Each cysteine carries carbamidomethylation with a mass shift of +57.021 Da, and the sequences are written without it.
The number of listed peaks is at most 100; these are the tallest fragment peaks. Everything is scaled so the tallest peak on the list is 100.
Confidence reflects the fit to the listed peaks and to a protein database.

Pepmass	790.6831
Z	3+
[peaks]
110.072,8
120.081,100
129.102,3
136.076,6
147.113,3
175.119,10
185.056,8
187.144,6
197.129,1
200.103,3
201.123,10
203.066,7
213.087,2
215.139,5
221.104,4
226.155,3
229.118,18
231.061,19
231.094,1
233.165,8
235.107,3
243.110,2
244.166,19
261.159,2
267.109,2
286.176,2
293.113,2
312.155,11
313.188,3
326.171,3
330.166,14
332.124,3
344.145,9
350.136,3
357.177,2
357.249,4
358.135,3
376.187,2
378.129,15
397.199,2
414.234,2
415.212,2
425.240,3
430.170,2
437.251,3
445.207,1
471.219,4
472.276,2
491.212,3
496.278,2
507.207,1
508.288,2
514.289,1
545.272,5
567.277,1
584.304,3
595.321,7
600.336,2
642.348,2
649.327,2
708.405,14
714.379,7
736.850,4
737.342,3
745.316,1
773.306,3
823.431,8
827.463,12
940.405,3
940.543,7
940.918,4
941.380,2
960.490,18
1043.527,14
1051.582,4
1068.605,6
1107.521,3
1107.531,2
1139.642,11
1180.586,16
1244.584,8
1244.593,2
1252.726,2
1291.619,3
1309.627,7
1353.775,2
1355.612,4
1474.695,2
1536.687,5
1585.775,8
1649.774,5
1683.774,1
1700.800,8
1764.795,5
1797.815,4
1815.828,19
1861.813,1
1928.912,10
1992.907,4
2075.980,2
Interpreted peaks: y1 175.119, y3 437.251, y4 508.288, y5 595.321, y6 708.405, y7 823.431, y8 960.490, y9 1107.521, y10 1244.584, y12 1536.687, y13 1649.774, y14 1764.795, y16 1992.907, b2 231.061, b3 378.129, b4 491.212, y9-CH4SO 1043.527, y10-CH4SO 1180.586, y11-CH4SO 1309.627, y11-H2O 1355.612, y13-CH4SO 1585.775, y14-CH4SO 1700.800, y15-CH4SO 1815.828, y15-H2O 1861.813, y16-CH4SO 1928.912, y17-CH4SO 2075.980, a2 203.066, a3 350.136, internal LS 201.123, internal LD 229.118, internal FL-CO 233.165, internal AY 235.107, internal FL 261.159, internal EH 267.109, internal YE 293.113, internal LDD 344.145, internal DFL 376.187, internal YEH 430.170, internal DDLY 507.207, immonium H 110.072, immonium F 120.081, immonium Y 136.076
Top candidate: DDFLDDLYEHM(+15.99)HDLSAYVR (high, 99%)
Modified residues: oxidation on M11 | Monoisotopic mass: 2369.0270 Da | Precursor error: +0.2 ppm | Bond coverage: 15 of 18 | Precursor neutral mass: 2369.027 Da

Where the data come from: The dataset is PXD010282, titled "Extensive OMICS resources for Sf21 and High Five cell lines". Organisms in this study: Spodoptera frugiperda and Trichoplusia ni. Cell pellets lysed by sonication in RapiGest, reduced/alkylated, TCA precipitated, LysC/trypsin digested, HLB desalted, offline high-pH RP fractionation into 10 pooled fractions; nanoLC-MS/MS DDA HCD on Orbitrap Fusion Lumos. Sample conditions: strain: Sf21; material: cells; extract: tryptic peptides, high pH reversed-phase prefractionated; method: MaxQuant Andromeda peak list, HCD FTMS. The proteins were cleaved with trypsin. The software merged each recognised isotope cluster into one peak at charge 1.